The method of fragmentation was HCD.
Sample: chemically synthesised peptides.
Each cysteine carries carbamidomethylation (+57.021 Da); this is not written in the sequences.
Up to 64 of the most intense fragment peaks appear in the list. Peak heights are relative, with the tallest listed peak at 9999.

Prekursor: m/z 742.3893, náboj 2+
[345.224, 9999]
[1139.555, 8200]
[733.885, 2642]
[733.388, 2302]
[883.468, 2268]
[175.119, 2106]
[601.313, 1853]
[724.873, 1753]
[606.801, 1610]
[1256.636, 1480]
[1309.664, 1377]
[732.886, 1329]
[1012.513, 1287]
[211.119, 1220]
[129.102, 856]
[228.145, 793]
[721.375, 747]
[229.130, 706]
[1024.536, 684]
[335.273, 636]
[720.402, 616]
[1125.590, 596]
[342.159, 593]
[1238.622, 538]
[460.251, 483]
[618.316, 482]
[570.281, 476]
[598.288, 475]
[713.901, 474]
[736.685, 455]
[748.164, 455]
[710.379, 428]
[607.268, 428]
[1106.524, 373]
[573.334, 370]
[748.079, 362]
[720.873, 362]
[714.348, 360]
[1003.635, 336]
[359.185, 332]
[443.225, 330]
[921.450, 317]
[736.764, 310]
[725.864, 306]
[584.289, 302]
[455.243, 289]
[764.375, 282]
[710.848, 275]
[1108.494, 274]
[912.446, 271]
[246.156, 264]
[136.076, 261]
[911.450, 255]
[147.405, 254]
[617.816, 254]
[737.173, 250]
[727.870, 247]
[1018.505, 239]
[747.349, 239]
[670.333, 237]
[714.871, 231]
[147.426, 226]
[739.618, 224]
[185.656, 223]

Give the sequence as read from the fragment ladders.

The 2+ precursor at m/z 742.3893 corresponds to a neutral mass of 1482.764 Da.

Series: y; read from: C-terminus; start: water plus a proton (19.018):
y1 175.119: +156.101 = R
y2 246.156: +71.037 = A
y3 345.224: +99.068 = V
y4 460.251: +115.027 = D
y5 573.334: +113.083 = L/I
y6 720.402: +147.068 = F
y7 883.468: +163.066 = Y
y8 1012.513: +129.045 = E
y9 1125.590: +113.077 = L/I
y10 1256.636: +131.046 = M
What remains between the final y ion and the whole peptide (MH+)? 227.14 = a gap that could be A + R, or L/I + N, or Q + V

b series (read from the N-terminus; start 1.007, a proton):
b2 228.145: +227.138 = a gap that could be A + R, or L/I + N, or Q + V
b3 359.185: +131.040 = M
b5 601.313: +242.128 = a gap that could be E + L/I, or K + N
b6 764.375: +163.062 = Y
b7 911.450: +147.075 = F
b8 1024.536: +113.086 = L/I
b9 1139.555: +115.019 = D
b10 1238.622: +99.067 = V
b11 1309.664: +71.042 = A
Subtract the last b ion from the whole peptide (MH+, less water): 156.10 = R

Result: [227.138]MLEYFLDVAR, incomplete where a mass is shown. Each L may be isoleucine.

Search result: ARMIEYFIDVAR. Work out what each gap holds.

Gap 227.138 -> AR (227.138)
Calculated mass 1482.765 Da; observed 1482.764 Da.

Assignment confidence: 99%
Peak annotations: 136.076 is Imm-Y | 175.119 is y1 | 211.119 is b2-NH3 | 228.145 is b2 | 229.130 is y2-NH3 | 246.156 is y2 | 342.159 is b3-NH3 | 345.224 is y3 | 359.185 is b3 | 443.225 is y4-NH3 | 455.243 is b4-NH3 | 460.251 is y4 | 570.281 is b9^2 | 573.334 is y5 | 584.289 is b5-NH3 | 601.313 is b5 | 720.402 is y6 | 733.388 is parent-H2O^2 | 733.885 is parent-H2O^2 isotope | 747.349 is b6-NH3 | 764.375 is b6 | 883.468 is y7 | 911.450 is b7 | 912.446 is b7 isotope | 1012.513 is y8 | 1024.536 is b8 | 1125.590 is y9 | 1139.555 is b9 | 1238.622 is b10 | 1256.636 is y10 | 1309.664 is b11